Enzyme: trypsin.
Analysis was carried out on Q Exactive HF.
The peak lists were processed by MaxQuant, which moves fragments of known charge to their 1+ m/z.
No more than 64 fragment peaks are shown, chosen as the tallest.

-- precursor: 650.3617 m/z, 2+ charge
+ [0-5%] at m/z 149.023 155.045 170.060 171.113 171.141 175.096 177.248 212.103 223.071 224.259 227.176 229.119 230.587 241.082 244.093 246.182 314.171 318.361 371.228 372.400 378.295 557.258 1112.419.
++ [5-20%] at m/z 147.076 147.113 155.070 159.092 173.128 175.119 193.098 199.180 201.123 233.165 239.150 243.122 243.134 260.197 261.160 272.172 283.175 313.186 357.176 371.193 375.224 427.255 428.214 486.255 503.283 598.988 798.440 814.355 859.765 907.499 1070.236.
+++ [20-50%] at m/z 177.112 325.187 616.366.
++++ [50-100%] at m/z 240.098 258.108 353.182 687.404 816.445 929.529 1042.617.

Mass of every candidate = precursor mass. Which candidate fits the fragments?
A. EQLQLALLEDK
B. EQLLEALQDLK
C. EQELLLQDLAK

B, namely EQLLEALQDLK. Matched fragment ions of the b and y series: 5 for A, 11 for B and 4 for C.

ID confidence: almost certain, 99%
Fragment annotation:
147.113,y(1)
260.197,y(2)
375.224,y(3)
503.283,y(4)
616.366,y(5)
687.404,y(6)
816.445,y(7)
929.529,y(8)
1042.617,y(9)
258.108,b(2)
371.193,b(3)
486.255,y(4)-NH3
798.440,y(7)-H2O
240.098,b(2)-H2O
241.082,b(2)-NH3
353.182,b(3)-H2O
199.180,int. LL-CO
201.123,int. DL-CO
227.176,int. LL
229.119,int. DL
243.134,int. LE
244.093,int. QD
313.186,int. ALQ
314.171,int. LEA
357.176,int. LQD
427.255,int. LLEA
428.214,int. ALQD